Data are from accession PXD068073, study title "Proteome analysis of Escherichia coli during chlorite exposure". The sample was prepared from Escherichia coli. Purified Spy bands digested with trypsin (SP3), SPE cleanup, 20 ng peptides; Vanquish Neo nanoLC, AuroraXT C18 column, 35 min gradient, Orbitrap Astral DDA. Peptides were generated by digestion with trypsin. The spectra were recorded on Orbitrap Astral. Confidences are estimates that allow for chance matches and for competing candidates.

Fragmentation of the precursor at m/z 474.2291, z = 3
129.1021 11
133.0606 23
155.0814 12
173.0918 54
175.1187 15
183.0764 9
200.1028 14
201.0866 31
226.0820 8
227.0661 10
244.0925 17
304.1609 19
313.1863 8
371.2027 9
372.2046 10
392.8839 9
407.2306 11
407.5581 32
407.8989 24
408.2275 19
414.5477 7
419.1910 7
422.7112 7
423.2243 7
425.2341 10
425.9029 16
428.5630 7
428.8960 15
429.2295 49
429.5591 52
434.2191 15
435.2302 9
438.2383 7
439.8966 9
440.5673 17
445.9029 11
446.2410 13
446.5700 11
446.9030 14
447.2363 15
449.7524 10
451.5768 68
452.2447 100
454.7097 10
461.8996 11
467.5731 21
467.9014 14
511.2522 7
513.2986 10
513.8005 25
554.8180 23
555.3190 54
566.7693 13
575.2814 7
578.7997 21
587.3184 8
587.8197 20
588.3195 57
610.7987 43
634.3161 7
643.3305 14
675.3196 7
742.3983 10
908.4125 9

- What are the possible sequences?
  AEAQIAKM(ox)EEQ(deam)R
Match confidence: near certain, 99%

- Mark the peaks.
  175.1187  y1 +R
304.1609  y2 +Q(deam)
419.1910  y6^2
908.4125  y7 +A
454.7097  y7^2
511.2522  y8^2 +I
575.2814  y9^2 +Q
610.7987  y10^2 +A
675.3196  y11^2 +E
201.0866  b2 +AE
422.7112  y7-CH4SO^2
566.7693  y9-NH3^2
578.7997  y10-CH4SO^2
183.0764  b2-H2O
173.0918  a2

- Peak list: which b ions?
  b2.

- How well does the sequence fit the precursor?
  We calculate m/z 474.2294, so the error is -0.6 ppm.

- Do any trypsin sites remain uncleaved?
  1 in total, after K7.